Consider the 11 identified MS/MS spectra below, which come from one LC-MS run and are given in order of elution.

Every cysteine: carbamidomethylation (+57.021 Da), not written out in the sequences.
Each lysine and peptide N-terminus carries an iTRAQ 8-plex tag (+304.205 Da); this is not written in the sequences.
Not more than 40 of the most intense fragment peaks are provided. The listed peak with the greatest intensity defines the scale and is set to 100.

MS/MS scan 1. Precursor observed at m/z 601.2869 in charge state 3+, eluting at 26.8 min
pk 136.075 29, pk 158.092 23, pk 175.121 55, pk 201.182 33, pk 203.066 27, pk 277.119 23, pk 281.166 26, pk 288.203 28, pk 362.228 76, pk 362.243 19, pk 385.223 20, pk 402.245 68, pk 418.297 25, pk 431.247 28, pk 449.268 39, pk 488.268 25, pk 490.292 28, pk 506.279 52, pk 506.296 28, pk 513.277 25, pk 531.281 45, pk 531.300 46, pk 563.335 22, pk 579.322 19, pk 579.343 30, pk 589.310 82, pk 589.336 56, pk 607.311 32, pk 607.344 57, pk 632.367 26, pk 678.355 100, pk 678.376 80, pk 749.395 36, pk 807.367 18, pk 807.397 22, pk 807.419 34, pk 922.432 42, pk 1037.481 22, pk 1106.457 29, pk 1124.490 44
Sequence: GSGTASDDEFENLR - 99%
Mods: only the fixed ones | Monoisotopic mass: 1800.8433 Da | Protein: HECT-type E3 ubiquitin transferase (HUWE1, A0ABI7WBH8) | Position in protein: 1947-1960 | Observed mass: 1800.839 Da
Fragment ions: 678.355 [y(5)], 678.376 [b(5)], 362.228 [b(1)], 402.245 [y(3)], 607.344 [b(4)], 589.336 [b(4)-H2O], 175.121 [y(1)], 506.279 [b(3)], 531.281 [y(4)], 1124.490 [b(9)], 922.432 [y(7)], 449.268 [b(2)], 579.343 [a(4)], 1106.457 [y(9)-H2O], 431.247 [b(2)-H2O], 288.203 [y(2)], 203.066 [internal-SD], 488.268 [b(3)-H2O], 513.277 [y(4)-H2O], 277.119 [internal-EF], 158.092 [y(1)-NH3], 807.397 [y(6)], 385.223 [y(3)-NH3]

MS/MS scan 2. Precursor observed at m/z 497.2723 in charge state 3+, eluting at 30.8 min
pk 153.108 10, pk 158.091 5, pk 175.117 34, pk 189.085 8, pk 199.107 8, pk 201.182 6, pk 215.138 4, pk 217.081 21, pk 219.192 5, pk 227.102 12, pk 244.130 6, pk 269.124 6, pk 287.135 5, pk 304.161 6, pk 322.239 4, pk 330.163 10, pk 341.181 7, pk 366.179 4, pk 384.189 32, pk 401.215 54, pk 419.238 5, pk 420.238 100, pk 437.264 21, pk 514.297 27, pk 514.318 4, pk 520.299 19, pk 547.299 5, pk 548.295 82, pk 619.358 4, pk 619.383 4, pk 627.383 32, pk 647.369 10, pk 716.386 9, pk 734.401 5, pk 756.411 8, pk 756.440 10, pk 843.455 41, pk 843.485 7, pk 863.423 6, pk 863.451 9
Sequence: DQVSELLPER - 99%
Mods: only the fixed ones | Monoisotopic mass: 1488.8091 Da | Protein: Deoxynucleoside triphosphate triphosphohydrolase SAMHD1 (SAMHD1, A0ABI8AJ15) | Position in protein: 536-545 | Observed mass: 1488.795 Da
Fragment ions: 420.238 [b(1)], 548.295 [b(2)], 401.215 [y(3)], 843.455 [y(7)], 175.117 [y(1)], 384.189 [y(3)-NH3], 627.383 [y(5)], 514.297 [y(4)], 217.081 [internal-SE], 520.299 [a(2)], 227.102 [internal-PE], 647.369 [b(3)], 330.163 [internal-SEL], 716.386 [b(4)-H2O], 863.451 [b(5)], 189.085 [internal-SE-CO], 199.107 [internal-PE-CO], 756.411 [y(6)], 304.161 [y(2)], 158.091 [y(1)-NH3], 287.135 [y(2)-NH3], 734.401 [b(4)], 619.383 [a(3)]

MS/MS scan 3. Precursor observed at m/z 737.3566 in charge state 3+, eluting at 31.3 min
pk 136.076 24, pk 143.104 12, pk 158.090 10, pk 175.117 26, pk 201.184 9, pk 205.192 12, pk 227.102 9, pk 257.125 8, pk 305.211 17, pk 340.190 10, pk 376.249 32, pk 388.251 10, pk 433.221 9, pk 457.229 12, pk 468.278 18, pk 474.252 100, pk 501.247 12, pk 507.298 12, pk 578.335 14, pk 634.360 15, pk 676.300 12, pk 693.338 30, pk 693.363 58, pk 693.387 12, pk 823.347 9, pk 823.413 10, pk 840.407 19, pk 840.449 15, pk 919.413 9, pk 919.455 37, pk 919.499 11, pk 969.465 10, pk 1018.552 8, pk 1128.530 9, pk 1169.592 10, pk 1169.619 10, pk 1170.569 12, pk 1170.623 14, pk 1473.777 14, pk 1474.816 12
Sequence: AMADPEVQQIM[Oxidation]SDPAMR - 99%
Mods: oxidation on M11 | Monoisotopic mass: 2209.0484 Da | Protein: Stress-induced-phosphoprotein 1 (STIP1, A0ABI8AM07) | Position in protein: 489-505 | Observed mass: 2209.048 Da
Fragment ions: 474.252 [y(4)], 693.363 [b(4)], 919.455 [b(6)], 376.249 [b(1)], 175.117 [y(1)], 578.335 [b(3)], 507.298 [b(2)], 457.229 [y(4)-NH3], 676.300 [y(6)], 158.090 [y(1)-NH3], 823.347 [y(7)], 227.102 [internal-PE], 919.413 [y(8)-NH3], 257.125 [internal-QQ]

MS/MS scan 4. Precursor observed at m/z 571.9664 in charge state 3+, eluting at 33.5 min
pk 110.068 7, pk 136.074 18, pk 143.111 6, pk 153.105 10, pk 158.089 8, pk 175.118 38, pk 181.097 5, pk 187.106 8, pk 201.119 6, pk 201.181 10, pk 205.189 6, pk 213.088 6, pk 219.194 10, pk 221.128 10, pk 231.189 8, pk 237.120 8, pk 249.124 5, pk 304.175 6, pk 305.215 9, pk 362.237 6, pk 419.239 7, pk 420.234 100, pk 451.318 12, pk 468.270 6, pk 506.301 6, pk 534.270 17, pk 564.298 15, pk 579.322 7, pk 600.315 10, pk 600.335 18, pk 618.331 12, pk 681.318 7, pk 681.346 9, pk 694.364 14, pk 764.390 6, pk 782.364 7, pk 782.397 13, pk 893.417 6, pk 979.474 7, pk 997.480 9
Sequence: DPTVSQTFMLDR - 99%
Mods: only the fixed ones | Monoisotopic mass: 1712.8710 Da | Protein: General transcription factor IIIC subunit 4 (GTF3C4, A0ABI7ZU05) | Position in protein: 138-149 | Observed mass: 1712.877 Da
Fragment ions: 420.234 [b(1)], 175.118 [y(1)], 600.335 [b(3)-H2O], 534.270 [y(4)], 782.397 [y(6)], 618.331 [b(3)], 221.128 [internal-TF-CO], 305.215 [intact tag], 681.346 [y(5)], 997.480 [y(8)], 158.089 [y(1)-NH3], 187.106 [internal-VS], 979.474 [y(8)-H2O], 893.417 [y(7)-NH3], 764.390 [y(6)-H2O], 249.124 [internal-TF]

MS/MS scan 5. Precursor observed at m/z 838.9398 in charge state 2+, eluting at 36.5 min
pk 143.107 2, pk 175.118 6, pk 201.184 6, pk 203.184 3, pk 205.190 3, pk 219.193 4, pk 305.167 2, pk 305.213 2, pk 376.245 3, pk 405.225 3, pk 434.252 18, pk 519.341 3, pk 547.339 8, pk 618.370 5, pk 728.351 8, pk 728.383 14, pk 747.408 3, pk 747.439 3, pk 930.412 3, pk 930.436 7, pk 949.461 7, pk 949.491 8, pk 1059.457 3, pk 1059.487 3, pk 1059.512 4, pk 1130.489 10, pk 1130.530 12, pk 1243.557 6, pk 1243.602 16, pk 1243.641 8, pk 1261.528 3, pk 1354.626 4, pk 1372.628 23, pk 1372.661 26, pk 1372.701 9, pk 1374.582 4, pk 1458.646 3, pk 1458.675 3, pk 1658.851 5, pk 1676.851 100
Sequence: ELAESDFASTFR - 99%
Mods: only the fixed ones | Monoisotopic mass: 1675.8360 Da | Protein: PCI domain-containing protein (COPS7A, A0ABI7YDA4) | Position in protein: 54-65 | Observed mass: 1675.865 Da
Fragment ions: 1676.851 [p], 434.252 [b(1)], 1243.602 [y(11)], 728.383 [y(6)], 1130.530 [y(10)], 547.339 [b(2)], 949.491 [b(6)], 930.436 [y(8)], 175.118 [y(1)], 618.370 [b(3)], 1059.487 [y(9)], 747.408 [b(4)], 405.225 [y(3)-H2O], 519.341 [a(2)], 305.213 [intact tag]

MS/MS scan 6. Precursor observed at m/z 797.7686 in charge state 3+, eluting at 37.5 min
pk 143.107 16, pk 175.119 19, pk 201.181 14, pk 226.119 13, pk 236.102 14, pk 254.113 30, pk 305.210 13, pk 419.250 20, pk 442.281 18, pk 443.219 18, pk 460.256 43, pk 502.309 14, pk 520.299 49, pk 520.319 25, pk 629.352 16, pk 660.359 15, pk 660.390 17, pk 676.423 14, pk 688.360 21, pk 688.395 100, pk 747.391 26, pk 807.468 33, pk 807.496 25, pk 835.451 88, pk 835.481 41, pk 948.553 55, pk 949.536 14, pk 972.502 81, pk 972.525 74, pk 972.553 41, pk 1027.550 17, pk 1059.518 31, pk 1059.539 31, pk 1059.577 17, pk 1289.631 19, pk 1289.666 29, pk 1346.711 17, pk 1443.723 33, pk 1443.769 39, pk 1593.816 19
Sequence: GGTPAFLPSSLSPQSSLPTSR - 99%
Mods: only the fixed ones | Monoisotopic mass: 2390.2748 Da | Observed mass: 2390.284 Da
Fragment ions: 688.395 [b(5)], 835.451 [b(6)], 972.502 [y(9)], 948.553 [b(7)], 520.299 [b(3)], 460.256 [y(4)], 1443.723 [y(14)], 1059.539 [y(10)], 747.391 [y(7)], 419.250 [b(2)], 175.119 [y(1)], 443.219 [y(4)-NH3], 660.390 [a(5)], 1346.711 [y(13)], 660.359 [y(6)], 305.210 [intact tag]

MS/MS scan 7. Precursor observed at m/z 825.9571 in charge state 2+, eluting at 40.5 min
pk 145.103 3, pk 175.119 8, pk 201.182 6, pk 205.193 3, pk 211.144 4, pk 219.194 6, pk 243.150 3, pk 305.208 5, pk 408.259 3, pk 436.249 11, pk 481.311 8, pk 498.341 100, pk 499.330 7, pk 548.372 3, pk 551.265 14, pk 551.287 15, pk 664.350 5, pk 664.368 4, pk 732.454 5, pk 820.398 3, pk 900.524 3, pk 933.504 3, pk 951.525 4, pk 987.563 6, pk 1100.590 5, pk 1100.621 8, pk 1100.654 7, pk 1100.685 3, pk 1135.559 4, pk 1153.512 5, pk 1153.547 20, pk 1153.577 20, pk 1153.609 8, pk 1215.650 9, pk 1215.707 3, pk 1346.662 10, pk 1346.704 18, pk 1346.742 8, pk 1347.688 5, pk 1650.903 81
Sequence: MDLSSISDPLIR - 99%
Mods: only the fixed ones | Monoisotopic mass: 1649.8965 Da | Protein: WDFY family member 4 (WDFY4, A0ABI7WG71) | Position in protein: 2787-2798 | Observed mass: 1649.900 Da
Fragment ions: 498.341 [y(4)], 1650.903 [p], 1153.577 [b(8)], 551.287 [b(2)], 436.249 [b(1)], 1215.650 [y(11)], 175.119 [y(1)], 481.311 [y(4)-NH3], 1100.621 [y(10)], 987.563 [y(9)], 211.144 [internal-PL], 664.368 [b(3)], 951.525 [b(6)], 1135.559 [b(8)-H2O], 900.524 [y(8)], 933.504 [b(6)-H2O], 408.259 [a(1)]

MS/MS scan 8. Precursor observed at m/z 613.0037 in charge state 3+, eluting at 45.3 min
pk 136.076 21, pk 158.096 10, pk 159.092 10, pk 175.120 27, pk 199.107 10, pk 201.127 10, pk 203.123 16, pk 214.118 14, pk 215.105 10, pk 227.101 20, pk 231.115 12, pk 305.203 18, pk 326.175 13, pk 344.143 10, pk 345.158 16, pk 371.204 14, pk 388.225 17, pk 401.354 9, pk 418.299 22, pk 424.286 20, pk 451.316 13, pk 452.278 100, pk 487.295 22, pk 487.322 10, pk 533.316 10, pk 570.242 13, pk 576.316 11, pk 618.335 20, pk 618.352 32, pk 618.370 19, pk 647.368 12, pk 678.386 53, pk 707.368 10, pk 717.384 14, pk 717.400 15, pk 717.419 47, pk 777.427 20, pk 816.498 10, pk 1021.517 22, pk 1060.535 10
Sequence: FPEVEDVVMVNVR - 99%
Mods: only the fixed ones | Monoisotopic mass: 1835.9758 Da | Protein: Eukaryotic translation initiation factor 2 subunit 1 (EIF2S1, A0ABI8AB23) | Position in protein: 13-25 | Observed mass: 1835.989 Da
Fragment ions: 452.278 [b(1)], 175.120 [y(1)], 487.295 [y(4)], 1021.517 [b(6)], 424.286 [a(1)], 227.101 [internal-PE], 618.335 [y(5)], 777.427 [b(4)], 388.225 [y(3)], 345.158 [internal-MVN], 717.400 [y(6)], 371.204 [y(3)-NH3], 214.118 [internal-VN], 231.115 [internal-VM], 1060.535 [y(9)], 344.143 [internal-VED], 199.107 [internal-PE-CO]

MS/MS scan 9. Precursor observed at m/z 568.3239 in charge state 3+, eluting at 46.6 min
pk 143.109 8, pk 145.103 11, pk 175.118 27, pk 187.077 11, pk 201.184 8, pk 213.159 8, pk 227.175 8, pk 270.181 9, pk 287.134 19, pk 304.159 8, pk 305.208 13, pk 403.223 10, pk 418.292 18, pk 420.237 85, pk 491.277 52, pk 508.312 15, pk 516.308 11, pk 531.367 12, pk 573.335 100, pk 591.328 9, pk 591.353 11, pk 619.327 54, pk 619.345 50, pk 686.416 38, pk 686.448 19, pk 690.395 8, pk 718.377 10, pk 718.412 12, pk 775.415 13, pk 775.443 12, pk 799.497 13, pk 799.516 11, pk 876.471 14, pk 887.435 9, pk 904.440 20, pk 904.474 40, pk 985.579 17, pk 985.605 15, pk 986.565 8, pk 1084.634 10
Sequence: DAQVGELLGLVER - 99%
Mods: only the fixed ones | Monoisotopic mass: 1701.9568 Da | Protein: AIG1-type G domain-containing protein (LOC101094088, A0ABI8A9T4) | Position in protein: 263-275 | Observed mass: 1701.950 Da
Fragment ions: 573.335 [y(5)], 420.237 [b(1)], 619.327 [b(3)], 491.277 [b(2)], 904.474 [b(6)], 686.416 [y(6)], 175.118 [y(1)], 287.134 [y(2)-NH3], 985.579 [y(9)], 876.471 [a(6)], 799.497 [y(7)], 775.415 [b(5)], 718.412 [b(4)], 516.308 [y(4)], 403.223 [y(3)], 1084.634 [y(10)], 270.181 [internal-GLV], 887.435 [b(6)-NH3], 591.328 [a(3)], 213.159 [internal-LV], 227.175 [internal-LL], 304.159 [y(2)]

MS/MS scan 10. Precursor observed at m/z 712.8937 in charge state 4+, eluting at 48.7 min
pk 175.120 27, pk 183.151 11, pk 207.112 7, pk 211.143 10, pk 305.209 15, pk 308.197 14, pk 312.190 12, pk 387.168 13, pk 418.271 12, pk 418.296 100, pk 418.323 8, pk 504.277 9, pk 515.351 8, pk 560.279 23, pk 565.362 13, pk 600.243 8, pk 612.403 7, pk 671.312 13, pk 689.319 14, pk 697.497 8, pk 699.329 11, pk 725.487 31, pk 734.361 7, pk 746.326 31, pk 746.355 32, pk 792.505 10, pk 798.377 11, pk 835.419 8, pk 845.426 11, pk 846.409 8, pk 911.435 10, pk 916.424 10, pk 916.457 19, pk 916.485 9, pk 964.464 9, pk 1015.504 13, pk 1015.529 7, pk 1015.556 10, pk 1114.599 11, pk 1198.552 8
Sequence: LPPLPLTPGMEGAGVVVAVGEGVNDR - 90%
Mods: only the fixed ones | Monoisotopic mass: 2847.5471 Da | Protein: Enoyl reductase (ER) domain-containing protein (VAT1, A0ABI7WPM1) | Position in protein: 189-214 | Observed mass: 2847.546 Da
Fragment ions: 418.296 [b(1)], 746.355 [y(7)], 725.487 [b(4)], 175.120 [y(1)], 560.279 [y(5)], 916.457 [y(9)], 689.319 [y(6)], 308.197 [internal-PPL], 1015.504 [y(10)], 671.312 [y(6)-H2O], 387.168 [y(3)-NH3], 312.190 [internal-PLT], 1114.599 [y(11)], 845.426 [y(8)], 183.151 [internal-PL-CO], 211.143 [internal-PL], 515.351 [b(2)], 697.497 [a(4)], 612.403 [b(3)]

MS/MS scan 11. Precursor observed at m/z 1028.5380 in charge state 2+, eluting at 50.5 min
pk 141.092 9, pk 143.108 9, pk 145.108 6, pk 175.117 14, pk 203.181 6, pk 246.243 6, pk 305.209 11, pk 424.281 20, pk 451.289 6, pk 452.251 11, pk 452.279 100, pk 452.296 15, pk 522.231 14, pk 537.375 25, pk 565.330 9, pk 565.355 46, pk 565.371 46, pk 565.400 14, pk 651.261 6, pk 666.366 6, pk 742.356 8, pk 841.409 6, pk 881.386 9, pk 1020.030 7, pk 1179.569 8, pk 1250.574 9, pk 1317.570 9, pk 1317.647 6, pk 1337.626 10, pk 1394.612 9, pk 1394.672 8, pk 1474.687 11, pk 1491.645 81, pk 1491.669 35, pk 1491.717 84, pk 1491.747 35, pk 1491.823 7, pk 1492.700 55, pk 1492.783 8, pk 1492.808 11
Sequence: FIPGSALNAMVETMDR - 99%
Mods: only the fixed ones | Monoisotopic mass: 2055.0436 Da | Protein: isoleucine--tRNA ligase (IARS2, A0ABI7W322) | Position in protein: 528-543 | Observed mass: 2055.061 Da
Fragment ions: 452.279 [b(1)], 565.371 [b(2)], 1491.669 [y(14)], 537.375 [a(2)], 424.281 [a(1)], 175.117 [y(1)], 522.231 [y(4)], 305.209 [intact tag], 1474.687 [y(14)-NH3], 1337.626 [y(12)], 1250.574 [y(11)], 881.386 [y(7)], 1179.569 [y(10)], 1020.030 [p-NH3^2]

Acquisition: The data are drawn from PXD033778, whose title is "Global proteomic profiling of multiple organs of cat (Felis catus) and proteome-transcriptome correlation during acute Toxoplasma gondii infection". In terms of species, the sample is from Felis catus. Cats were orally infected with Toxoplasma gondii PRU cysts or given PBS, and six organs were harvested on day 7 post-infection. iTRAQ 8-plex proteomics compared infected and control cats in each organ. Cleaved with trypsin. Tandem mass spectra were obtained on TripleTOF 5600.